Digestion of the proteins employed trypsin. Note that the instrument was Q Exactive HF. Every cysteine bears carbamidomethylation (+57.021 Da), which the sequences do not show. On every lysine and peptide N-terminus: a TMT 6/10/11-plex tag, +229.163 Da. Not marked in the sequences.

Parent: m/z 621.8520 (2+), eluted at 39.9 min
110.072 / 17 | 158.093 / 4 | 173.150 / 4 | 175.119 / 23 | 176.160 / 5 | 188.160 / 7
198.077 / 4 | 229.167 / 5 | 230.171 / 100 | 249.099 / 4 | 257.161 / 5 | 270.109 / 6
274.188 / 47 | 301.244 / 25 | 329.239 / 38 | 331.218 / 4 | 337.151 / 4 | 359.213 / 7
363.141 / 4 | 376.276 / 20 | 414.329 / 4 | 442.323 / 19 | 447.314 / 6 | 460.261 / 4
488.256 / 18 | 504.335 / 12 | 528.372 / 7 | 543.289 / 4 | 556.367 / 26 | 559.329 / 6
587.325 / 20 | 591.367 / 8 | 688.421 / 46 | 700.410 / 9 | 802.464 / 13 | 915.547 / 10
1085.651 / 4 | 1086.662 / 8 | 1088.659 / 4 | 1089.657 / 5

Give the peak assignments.
175.119 is y1 +R; 274.188 is y2 +V; 543.289 is y5 +PGD; 359.213 is b1 +E; 488.256 is b2 +E; 587.325 is b3 +V; 700.410 is b4 +I; 158.093 is y1-NH3; 257.161 is y2-NH3; 331.218 is a1; 460.261 is a2; 559.329 is a3; 270.109 is int PGD; 230.171 is whole tag

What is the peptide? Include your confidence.
EEVIPGDVR
Match confidence: almost certain
Looks chimeric with: VLNPSGAK (2+, m/z 622.40): 376.276 is y1; 442.323 is b2; 447.314 is y2; 504.335 is y3; 556.367 is b3; 591.367 is y4; 688.421 is y5; 802.464 is y6; 915.547 is y7